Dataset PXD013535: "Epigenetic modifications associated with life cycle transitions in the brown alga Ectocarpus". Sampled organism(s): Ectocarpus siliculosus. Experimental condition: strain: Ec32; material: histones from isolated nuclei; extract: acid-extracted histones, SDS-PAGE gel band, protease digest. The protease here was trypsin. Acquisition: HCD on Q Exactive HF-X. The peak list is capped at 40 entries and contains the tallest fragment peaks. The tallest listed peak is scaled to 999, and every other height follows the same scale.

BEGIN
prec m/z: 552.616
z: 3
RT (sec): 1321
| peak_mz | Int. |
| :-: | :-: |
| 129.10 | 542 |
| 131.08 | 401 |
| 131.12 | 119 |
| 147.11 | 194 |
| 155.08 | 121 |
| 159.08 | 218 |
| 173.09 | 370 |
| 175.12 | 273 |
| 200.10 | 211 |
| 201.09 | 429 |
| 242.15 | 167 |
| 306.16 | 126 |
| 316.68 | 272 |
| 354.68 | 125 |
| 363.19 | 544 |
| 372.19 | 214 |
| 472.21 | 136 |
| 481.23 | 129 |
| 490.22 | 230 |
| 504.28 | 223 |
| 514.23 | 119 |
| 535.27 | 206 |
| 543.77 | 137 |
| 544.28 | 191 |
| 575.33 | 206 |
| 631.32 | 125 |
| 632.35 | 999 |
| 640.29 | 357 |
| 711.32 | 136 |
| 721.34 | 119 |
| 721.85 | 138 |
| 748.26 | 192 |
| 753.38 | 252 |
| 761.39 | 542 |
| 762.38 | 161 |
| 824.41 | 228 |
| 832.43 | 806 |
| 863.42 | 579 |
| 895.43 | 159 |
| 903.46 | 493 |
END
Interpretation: LTHC[Propionamide]NIAAEGASNRK [0.70]
Fragment annotation:
  147.11 y1
  504.28 y4
  575.33 y5
  632.35 y6
  316.68 y6 2+
  761.39 y7
  832.43 y8
  903.46 y9
  721.34 y13 2+
  481.23 y13 3+
  640.29 b5
  753.38 b6
  824.41 b7
  895.43 b8
  129.10 y1-H2O
  372.19 y7-H2O 2+
  131.08 internal AS-CO
  159.08 internal AS
  173.09 internal AE-CO
  201.09 internal AE
  721.85 y13 2+ M+1